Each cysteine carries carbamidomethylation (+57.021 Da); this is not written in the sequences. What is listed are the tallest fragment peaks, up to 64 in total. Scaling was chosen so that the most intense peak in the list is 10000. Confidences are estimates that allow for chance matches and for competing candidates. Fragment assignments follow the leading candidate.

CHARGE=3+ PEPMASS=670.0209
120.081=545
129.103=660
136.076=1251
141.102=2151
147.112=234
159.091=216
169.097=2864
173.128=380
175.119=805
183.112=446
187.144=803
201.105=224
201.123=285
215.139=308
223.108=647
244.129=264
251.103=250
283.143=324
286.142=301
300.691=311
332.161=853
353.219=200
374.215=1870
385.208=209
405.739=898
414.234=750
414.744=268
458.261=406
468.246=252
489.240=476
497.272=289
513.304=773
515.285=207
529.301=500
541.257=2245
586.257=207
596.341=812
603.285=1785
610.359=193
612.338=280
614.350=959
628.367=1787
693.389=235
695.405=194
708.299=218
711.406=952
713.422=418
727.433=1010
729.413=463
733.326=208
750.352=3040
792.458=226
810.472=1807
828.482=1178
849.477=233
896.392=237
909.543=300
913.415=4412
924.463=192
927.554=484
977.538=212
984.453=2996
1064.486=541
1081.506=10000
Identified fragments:
  175.119 y1
  374.215 y3
  489.240 y4
  603.285 y5
  750.352 y6
  913.415 y7
  984.453 y8
  1081.506 y9
  541.257 y9^2
  215.139 b2
  458.261 b4
  529.301 b5
  628.367 b6
  727.433 b7
  828.482 b8
  414.744 b8^2
  927.554 b9
  586.257 y5-NH3
  733.326 y6-NH3
  896.392 y7-NH3
  1064.486 y9-NH3
  610.359 b6-H2O
  810.472 b8-H2O
  405.739 b8-H2O^2
  909.543 b9-H2O
  187.144 a2
  141.102 int(PA-CO)
  169.097 int(PA)
  173.128 int(VT-CO)
  183.112 int(VT-H2O)
  201.123 int(VT)
  244.129 int(KD)
  286.142 int(DAV)
  332.161 int(PAY)
  385.208 int(DAVV)
  414.234 int(KDAV)
  708.299 int(PAYFND)
  120.081 F immonium
  136.076 Y immonium
Peptide call: TIKDAVVTVPAYFNDAQR
Conf.: 0.99
Calculated mass: 2007.0425 Da
Share of listed intensity explained: 83%
Backbone bonds with an ion: 14 of 17
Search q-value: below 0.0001

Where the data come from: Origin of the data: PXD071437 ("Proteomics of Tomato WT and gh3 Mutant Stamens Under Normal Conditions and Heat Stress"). The sample was obtained from Solanum lycopersicum. Conditions of this sample: strain: Micro-Tom; material: stamens from 10 mm floral buds. Protein cleavage by trypsin. The experiment used Q Exactive as its mass spectrometer.